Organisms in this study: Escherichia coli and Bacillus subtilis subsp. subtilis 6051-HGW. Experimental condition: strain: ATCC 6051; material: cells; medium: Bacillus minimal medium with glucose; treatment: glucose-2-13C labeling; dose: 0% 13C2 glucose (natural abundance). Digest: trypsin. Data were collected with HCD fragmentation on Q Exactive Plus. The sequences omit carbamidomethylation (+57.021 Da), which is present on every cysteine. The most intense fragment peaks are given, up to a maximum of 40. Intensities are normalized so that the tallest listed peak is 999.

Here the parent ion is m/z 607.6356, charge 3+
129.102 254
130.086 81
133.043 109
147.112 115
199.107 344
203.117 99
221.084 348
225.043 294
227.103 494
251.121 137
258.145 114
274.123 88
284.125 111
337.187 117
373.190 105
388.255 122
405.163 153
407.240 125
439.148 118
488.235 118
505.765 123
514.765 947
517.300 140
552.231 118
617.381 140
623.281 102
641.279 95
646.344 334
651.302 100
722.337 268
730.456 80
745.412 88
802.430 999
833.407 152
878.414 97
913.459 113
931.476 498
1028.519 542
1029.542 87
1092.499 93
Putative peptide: FMCLVAAPEGVEELQK - firm, 99%
Modified residues: only the fixed ones; Mass error: +0.1 ppm; Share of listed intensity explained: 78%; Cleavages seen: 12 of 15; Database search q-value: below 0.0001; Protein match: Uracil phosphoribosyltransferase (upp, P39149); Order not shown by the fragments: F1-C3, L14-Q15
Explained peaks:
y7: 802.430
y9^2+: 514.765
y9: 1028.519
y8: 931.476
PE internal: 227.103
PE-CO internal: 199.107
y5: 646.344
b6: 722.337
y1-H2O: 129.102
MCL internal: 405.163
y4: 517.300
a2: 251.121
y9-H2O^2+: 505.765
y3: 388.255
b3: 439.148
b4: 552.231
y1: 147.112
y2-NH3: 258.145
y8-H2O: 913.459
PEG internal: 284.125
imm(C(cam)): 133.043
CLV internal: 373.190
b5: 651.302
PEGVEE internal: 641.279
CL internal: 274.123
y6: 745.412
y1-NH3: 130.086